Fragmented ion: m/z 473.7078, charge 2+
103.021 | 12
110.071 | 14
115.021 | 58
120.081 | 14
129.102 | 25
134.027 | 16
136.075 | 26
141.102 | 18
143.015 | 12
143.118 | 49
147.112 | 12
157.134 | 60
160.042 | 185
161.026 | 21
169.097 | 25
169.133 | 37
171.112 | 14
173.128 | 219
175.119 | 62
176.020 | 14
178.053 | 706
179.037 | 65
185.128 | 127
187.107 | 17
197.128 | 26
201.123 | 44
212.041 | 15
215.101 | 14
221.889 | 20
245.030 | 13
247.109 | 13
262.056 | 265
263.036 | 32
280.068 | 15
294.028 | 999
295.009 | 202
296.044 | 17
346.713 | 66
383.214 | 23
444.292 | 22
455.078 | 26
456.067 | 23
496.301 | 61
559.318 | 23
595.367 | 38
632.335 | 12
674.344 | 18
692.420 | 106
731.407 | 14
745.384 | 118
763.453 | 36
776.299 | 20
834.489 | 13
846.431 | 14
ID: GLDYYC(+57.02)R (0.75)
Precursor neutral mass: 945.401 Da
What each peak is: 136.075 (immonium Y), 143.118 (a2), 171.112 (b2), 175.119 (y1), 776.299 (y5)

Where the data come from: Enzyme used for proteolysis: trypsin. Instrument of acquisition: Orbitrap Fusion. Peaks come from MaxQuant's processed lists, in which most multiply charged fragments are given as 1+.